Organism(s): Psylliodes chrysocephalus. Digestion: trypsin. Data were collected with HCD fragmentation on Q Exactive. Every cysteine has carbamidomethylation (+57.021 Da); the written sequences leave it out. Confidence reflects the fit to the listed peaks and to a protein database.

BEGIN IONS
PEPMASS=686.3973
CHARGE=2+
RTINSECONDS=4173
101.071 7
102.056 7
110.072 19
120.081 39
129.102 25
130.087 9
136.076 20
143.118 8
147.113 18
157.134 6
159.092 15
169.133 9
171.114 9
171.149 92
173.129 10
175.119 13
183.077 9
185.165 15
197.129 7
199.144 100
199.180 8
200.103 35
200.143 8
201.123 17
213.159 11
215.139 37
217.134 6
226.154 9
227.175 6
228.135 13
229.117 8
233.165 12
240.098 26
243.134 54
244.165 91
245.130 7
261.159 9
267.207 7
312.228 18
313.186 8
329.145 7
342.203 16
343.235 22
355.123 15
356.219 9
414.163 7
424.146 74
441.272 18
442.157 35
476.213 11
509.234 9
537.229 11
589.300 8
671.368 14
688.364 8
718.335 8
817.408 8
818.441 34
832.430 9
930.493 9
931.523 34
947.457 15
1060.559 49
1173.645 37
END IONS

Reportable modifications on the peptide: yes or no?
No modification to report.

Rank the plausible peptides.
VVIELFNDVVPK
Match probability: 99%

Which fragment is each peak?
Imm-E at 102.056; Imm-F at 120.081; y1-18 at 129.102; y1-17 at 130.087; y1 at 147.113; int(VP-28) at 169.133; a2 at 171.149; int(VI-28) at 185.165; int(VP) at 197.129; b2 at 199.144; int(VI) at 213.159; int(IE-28) at 215.139; y2-18 at 226.154; int(LF-28) at 233.165; int(IE) at 243.134; y2 at 244.165; int(LF) at 261.159; b3 at 312.228; int(NDV) at 329.145; int(VIE) at 342.203; y3 at 343.235; int(IEL) at 356.219; b4 at 441.272; int(FNDV) at 476.213; y6 at 671.368; y7 at 818.441; b8 at 930.493; y8 at 931.523; y9 at 1060.559; y10 at 1173.645

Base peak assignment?
m/z 199.144 represents b2, namely the first 2 residues (VV), charge 1+.

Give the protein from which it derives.
PPIase cyclophilin-type domain-containing protein (PSYICH_LOCUS12372, A0A9P0CYC7), residues 24 to 35.

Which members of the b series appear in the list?
b2, b3, b4 and b8.

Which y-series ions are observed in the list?
y1, y2, y3, y6, y7, y8, y9 and y10.